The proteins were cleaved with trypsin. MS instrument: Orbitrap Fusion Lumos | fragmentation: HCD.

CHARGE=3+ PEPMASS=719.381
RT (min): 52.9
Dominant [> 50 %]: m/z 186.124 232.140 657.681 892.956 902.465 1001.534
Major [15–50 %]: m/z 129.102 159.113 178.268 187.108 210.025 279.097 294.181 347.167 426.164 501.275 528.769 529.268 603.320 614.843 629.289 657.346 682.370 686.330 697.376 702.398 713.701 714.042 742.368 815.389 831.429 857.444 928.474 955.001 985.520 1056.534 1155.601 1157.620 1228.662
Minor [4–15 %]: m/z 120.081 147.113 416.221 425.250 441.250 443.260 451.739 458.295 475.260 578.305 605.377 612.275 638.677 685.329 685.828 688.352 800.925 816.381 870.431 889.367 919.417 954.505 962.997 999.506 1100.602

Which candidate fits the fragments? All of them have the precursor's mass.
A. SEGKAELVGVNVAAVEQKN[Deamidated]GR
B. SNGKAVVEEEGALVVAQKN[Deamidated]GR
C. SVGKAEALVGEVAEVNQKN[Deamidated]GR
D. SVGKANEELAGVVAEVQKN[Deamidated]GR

Answer: D
Matched b and y ions by option: 9 for A, 5 for B, 10 for C and 28 for D.

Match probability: 99%
Annotated peaks:
159.113	a(2)
186.124	int. GK
187.108	b(2)
232.140	y(2)
347.167	y(3)
416.221	y(7) 2+
425.250	b(5)-H2O
443.260	b(5)
451.739	y(8) 2+
475.260	y(4)
501.275	y(9) 2+
528.769	b(11) 2+
529.268	b(11) 2+ 13C
578.305	b(12) 2+
603.320	y(5)
614.843	y(12) 2+
657.346	y(19) 3+
657.681	y(19) 3+ 13C
702.398	y(6)
713.701	prec-NH3 3+
714.042	prec-NH3 3+ 13C
815.389	b(8)
831.429	y(7)
857.444	y(16) 2+
892.956	y(17) 2+
902.465	y(8)
928.474	b(9)
962.997	b(19) 2+
985.520	y(19) 2+
999.506	b(10)
1001.534	y(9)
1056.534	b(11)
1100.602	y(10)
1155.601	b(12)
1157.620	y(11)
1228.662	y(12)